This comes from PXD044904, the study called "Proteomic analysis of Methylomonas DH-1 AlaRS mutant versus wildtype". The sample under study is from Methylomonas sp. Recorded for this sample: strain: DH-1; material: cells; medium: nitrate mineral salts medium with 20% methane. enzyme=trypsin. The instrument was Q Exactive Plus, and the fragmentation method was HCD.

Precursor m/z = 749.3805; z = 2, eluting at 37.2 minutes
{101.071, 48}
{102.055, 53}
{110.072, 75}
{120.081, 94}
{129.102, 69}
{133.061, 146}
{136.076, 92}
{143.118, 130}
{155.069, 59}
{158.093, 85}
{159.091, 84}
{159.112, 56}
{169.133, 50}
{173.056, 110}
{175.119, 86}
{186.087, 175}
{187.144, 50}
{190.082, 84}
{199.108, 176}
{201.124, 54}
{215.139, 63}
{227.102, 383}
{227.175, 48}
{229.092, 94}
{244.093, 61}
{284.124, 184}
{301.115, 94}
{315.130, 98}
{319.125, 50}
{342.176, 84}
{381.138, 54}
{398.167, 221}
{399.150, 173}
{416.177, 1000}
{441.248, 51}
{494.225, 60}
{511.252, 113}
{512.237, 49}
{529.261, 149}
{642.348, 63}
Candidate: NAETLLVNNLPEGN
How sure: 98%
Next best: none
Formula: C63H104N18O24
Monoisotopic mass: 1496.7471 Da
Precursor error: -0.4 ppm
Share of listed intensity explained: 78%
Bond coverage: 8 of 13
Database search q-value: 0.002
Source protein: Probable cytosol aminopeptidase (pepA, A0A177N2R3)
Protein positions: 56-69
Observed mass: 1496.746 Da
Peptide ends: one end was not made by the enzyme
Fragment assignments:
133.06 y1
190.08 y2
319.13 y3
186.09 b2
315.13 b3
416.18 b4
529.26 b5
642.35 b6
173.06 y2-17
301.12 y3-18
398.17 b4-18
399.15 b4-17
511.25 b5-18
512.24 b5-17
158.09 a2
187.14 int(TL-28)
199.11 int(PE-28)
215.14 int(TL)
227.10 int(PE)
227.18 int(LL)
229.09 int(NN)
284.12 int(PEG)
342.18 int(NNL)
441.25 int(LVNN)
102.06 E immonium